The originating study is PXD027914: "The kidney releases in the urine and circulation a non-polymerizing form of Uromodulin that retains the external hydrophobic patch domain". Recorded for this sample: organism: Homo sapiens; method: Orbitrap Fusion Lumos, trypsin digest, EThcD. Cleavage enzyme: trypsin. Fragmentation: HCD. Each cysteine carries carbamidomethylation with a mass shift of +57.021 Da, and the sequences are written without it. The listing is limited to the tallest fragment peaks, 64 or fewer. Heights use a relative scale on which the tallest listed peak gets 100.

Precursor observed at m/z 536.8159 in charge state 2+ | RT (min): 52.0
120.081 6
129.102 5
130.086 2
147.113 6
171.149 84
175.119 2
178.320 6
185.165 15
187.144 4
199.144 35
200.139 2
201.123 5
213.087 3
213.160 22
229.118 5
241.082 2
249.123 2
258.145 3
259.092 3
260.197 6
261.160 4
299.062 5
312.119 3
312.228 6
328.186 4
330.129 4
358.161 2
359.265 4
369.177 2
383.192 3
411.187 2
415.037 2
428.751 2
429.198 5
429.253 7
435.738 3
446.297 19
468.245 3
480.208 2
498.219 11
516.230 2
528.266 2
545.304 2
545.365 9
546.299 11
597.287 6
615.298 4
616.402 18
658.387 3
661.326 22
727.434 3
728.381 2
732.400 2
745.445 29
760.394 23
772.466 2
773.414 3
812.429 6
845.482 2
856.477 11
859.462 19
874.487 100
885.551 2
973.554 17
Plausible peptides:
1. VVEEAVSVIK | confident, 99%
Modified residues: none
Chemical formula: C48H85N11O16
Calculated monoisotopic mass: 1071.6176 Da
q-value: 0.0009
Neutral mass: 1071.617 Da
Peptide ends: one end was not made by the enzyme
Residues the ladder does not order: none
Fragment annotation:
y1-H2O	129.10
y1-NH3	130.09
y1	147.11
a2	171.15
internal VI-CO	185.17
b2	199.14
internal VE-CO	201.12
internal VI	213.16
internal VE	229.12
internal EE-H2O	241.08
internal AVS	258.15
internal EE	259.09
y2	260.20
internal EEA-H2O	312.12
b3	328.19
internal EEA	330.13
internal VEE	358.16
y3	359.27
internal VEEA	429.20
y4	446.30
b5	528.27
y5	545.37
y6	616.40
y7-H2O	727.43
y7	745.45
y8-H2O	856.48
y8	874.49
y9	973.55